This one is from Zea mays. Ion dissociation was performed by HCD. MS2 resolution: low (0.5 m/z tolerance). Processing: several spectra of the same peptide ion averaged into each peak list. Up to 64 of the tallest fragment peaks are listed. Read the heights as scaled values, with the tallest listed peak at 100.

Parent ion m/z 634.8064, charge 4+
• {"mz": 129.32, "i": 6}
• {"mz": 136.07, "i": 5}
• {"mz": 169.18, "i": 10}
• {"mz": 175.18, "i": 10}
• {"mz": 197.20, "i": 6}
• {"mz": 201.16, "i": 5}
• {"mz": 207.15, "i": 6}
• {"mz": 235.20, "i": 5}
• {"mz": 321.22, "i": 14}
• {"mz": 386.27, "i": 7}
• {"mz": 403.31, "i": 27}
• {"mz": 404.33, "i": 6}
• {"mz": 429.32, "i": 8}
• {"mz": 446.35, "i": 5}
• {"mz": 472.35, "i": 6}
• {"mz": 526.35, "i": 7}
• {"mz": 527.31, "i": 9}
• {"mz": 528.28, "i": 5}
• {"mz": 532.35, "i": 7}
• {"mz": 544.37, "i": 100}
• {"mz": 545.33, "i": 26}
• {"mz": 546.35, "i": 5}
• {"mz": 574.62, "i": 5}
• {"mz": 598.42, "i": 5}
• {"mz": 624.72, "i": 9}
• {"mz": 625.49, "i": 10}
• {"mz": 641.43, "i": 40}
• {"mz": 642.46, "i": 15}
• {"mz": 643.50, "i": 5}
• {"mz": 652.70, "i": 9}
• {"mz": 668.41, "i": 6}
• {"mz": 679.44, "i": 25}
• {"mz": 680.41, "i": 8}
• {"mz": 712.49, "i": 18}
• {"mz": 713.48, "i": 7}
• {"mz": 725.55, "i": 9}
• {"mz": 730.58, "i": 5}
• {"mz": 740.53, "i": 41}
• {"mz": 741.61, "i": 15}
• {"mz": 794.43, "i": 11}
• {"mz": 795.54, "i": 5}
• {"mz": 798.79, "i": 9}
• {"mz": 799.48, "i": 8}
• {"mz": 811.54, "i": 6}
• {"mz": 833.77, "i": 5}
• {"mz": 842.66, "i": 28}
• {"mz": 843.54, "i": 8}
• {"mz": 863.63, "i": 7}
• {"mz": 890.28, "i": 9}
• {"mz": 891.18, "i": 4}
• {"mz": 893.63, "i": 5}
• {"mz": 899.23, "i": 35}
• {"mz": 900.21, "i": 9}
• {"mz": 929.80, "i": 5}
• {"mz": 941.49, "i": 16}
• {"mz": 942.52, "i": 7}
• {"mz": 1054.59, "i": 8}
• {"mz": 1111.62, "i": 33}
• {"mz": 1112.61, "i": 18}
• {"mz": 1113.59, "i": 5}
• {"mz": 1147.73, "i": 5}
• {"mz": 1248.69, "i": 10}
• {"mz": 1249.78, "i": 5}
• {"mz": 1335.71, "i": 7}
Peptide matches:
* RAGSGDPVLSFNSHGLFDFEPMR [99%]
PTMs: none; Monoisotopic mass: 2535.1965 Da
Peaks accounted for: a1 (129.32); y1 (175.18); b7++ (321.22); y3-NH3 (386.27); y3 (403.31); y3 iso1 (404.33); b5 (429.32); b6-H2O (526.35); y4 (532.35); b6 or b11++ (544.37); b7 (641.43); b7 iso1 (642.46); y11++ (668.41); y5 (679.44); y5 iso1 (680.41); a8 or b20+++ (712.49); y12++ (725.55); b8 (740.53); b8 iso1 (741.61); y6 (794.43); y6 iso1 (795.54); b16++ or y13++ (798.79); y14++ (842.66); y15++ (899.23); b18++ (929.80); y7 (941.49); y7 iso1 (942.52); y8 (1054.59); y9 (1111.62); y9 iso1 (1112.61); y10 (1248.69); y10 iso1 (1249.78); y11 (1335.71)